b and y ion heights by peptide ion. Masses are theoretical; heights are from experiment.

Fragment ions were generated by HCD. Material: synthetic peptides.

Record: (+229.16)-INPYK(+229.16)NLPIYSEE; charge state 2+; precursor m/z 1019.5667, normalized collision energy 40
148.06 / 0.040 y1
277.10 / 0.030 y2
343.25 / 0.510 b1
364.14 / 0.030 y3
457.30 / 0.580 b2
527.20 / 0.020 y4
554.35 / 0.070 b3
594.86 / 1.000 b6^2+
651.40 / 0.650 b7^2+
699.93 / 0.100 b8^2+
717.41 / 0.090 b4
737.34 / 0.030 y6
756.47 / 0.090 b9^2+
838.00 / 0.010 b10^2+
1074.67 / 0.040 b5
1188.71 / 0.100 b6
1301.80 / 0.020 b7

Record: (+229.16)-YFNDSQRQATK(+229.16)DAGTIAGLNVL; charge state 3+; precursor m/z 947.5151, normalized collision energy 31
231.17 / 0.167 y2
345.21 / 0.056 y3
393.23 / 0.167 b1
540.30 / 0.111 b2
570.79 / 0.111 b7^2+
769.37 / 0.667 b4
899.49 / 0.111 b11^2+
928.55 / 0.111 y10
957.00 / 1.000 b12^2+
992.52 / 0.056 b13^2+
1036.59 / 0.333 y18^2+
1071.55 / 0.167 b15^2+
1128.09 / 0.167 b16^2+
1163.61 / 0.222 b17^2+
1192.12 / 0.389 b18^2+
1224.66 / 0.111 y21^2+
1248.67 / 0.222 b19^2+
1305.69 / 0.333 b20^2+

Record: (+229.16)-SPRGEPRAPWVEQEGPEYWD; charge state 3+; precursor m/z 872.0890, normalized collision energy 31
134.04 / 0.010 y1
285.68 / 0.030 b3^2+
317.20 / 0.030 b1
320.12 / 0.200 y2
378.71 / 0.290 b5^2+
483.19 / 0.030 y3
505.29 / 0.050 b7^2+
540.81 / 0.020 b8^2+
570.36 / 0.020 b3
682.38 / 0.040 b10^2+
709.28 / 0.030 y5
731.91 / 0.070 b11^2+
796.43 / 0.190 b12^2+
853.47 / 0.020 b6
860.46 / 0.140 b13^2+
924.98 / 0.280 b14^2+
953.49 / 0.290 b15^2+
1002.02 / 0.040 b16^2+
1066.54 / 1.000 b17^2+
1148.07 / 0.330 b18^2+

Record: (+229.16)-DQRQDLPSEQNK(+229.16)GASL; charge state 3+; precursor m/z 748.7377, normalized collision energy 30
345.20 / 0.312 b1
436.72 / 1.000 b5^2+
493.27 / 0.125 b6^2+
649.83 / 0.062 b9^2+
1372.76 / 0.062 y11

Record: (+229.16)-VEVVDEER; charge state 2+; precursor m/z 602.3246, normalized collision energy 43
175.12 / 1.000 y1
304.16 / 0.790 y2
329.24 / 0.290 b1
433.20 / 0.460 y3
458.28 / 0.510 b2
548.23 / 0.040 y4
557.35 / 0.300 b3
647.30 / 0.030 y5
656.42 / 0.080 b4
746.37 / 0.060 y6
771.45 / 0.240 b5
875.41 / 0.050 y7
900.49 / 0.040 b6

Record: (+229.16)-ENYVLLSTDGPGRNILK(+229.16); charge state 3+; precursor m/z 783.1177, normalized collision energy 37
359.21 / 0.093 b1
376.28 / 0.116 y1
473.26 / 0.081 b2
489.36 / 0.093 y2
513.83 / 0.023 y7^2+
542.35 / 1.000 y8^2+
602.44 / 0.035 y3
636.32 / 0.151 b3
650.38 / 0.012 y10^2+
693.90 / 0.023 y11^2+
716.49 / 0.070 y4
735.39 / 0.209 b4
750.44 / 0.035 y12^2+
806.98 / 0.035 y13^2+
816.43 / 0.023 b13^2+
848.47 / 0.174 b5
856.52 / 0.035 y14^2+
873.45 / 0.012 b14^2+
930.00 / 0.012 b15^2+
938.05 / 0.023 y15^2+
961.56 / 0.093 b6
986.54 / 0.023 b16^2+
995.07 / 0.047 y16^2+
1048.59 / 0.035 b7
1083.68 / 0.070 y8
1264.66 / 0.140 b9
1321.68 / 0.012 b10
1386.79 / 0.023 y11
1499.87 / 0.012 y12